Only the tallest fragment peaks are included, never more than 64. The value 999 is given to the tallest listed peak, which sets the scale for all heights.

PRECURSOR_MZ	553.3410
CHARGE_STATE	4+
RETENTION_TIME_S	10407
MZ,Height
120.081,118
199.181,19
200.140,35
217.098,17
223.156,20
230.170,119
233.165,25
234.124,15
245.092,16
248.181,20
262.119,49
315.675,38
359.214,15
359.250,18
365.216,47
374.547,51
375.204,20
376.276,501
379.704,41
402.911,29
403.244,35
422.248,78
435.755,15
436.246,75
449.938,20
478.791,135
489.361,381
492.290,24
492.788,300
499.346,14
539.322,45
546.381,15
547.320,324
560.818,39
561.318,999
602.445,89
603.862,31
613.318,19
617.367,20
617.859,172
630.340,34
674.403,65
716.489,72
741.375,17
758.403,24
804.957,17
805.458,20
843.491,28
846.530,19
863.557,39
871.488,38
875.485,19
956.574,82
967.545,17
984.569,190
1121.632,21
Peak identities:
y1: 376.28
y2: 489.36
y3: 602.45
y4: 716.49
y5: 863.56
b1: 359.21
b3: 630.34
b3++: 315.68
b4: 758.40
b4++: 379.70
b5: 871.49
b5++: 436.25
b6: 984.57
b6++: 492.79
b7: 1121.63
b7++: 561.32
b7+++: 374.55
b8++: 617.86
b9++: 674.40
b9+++: 449.94
b11++: 804.96
y1-NH3: 359.25
y5-NH3: 846.53
b3-NH3: 613.32
b4-NH3: 741.38
b6-NH3: 967.55
a5: 843.49
a6: 956.57
int. FN-CO: 234.12
int. FN: 262.12
int. LFN: 375.20
int. QLLH: 492.29
F immonium: 120.08
tag ion: 230.17
b11++ isotope: 805.46
Candidate peptides:
- (tmt)-ERDQLLHILFNLIK(tmt) (99%)
Elemental formula: C97[13C]8H174N24[15N]2O25 | Calculated mass: 2209.3353 Da | Precursor error: -0.2 ppm | Bonds covered: 12 of 13 | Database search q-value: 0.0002 | Source protein: RAB11-binding protein RELCH (RELCH, Q9P260) | Order not shown by the fragments: R2-D3

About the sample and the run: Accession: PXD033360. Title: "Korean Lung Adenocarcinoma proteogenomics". The sample was sourced from Homo sapiens. Sample details: material: lung tissue; clinical group: never-smoker lung adenocarcinoma without EGFR or ALK alteration; extract: tryptic peptides, high-pH reversed-phase fraction, global proteome; fraction: 3. Cleaved with trypsin. Recorded with HCD fragmentation (instrument: Q Exactive).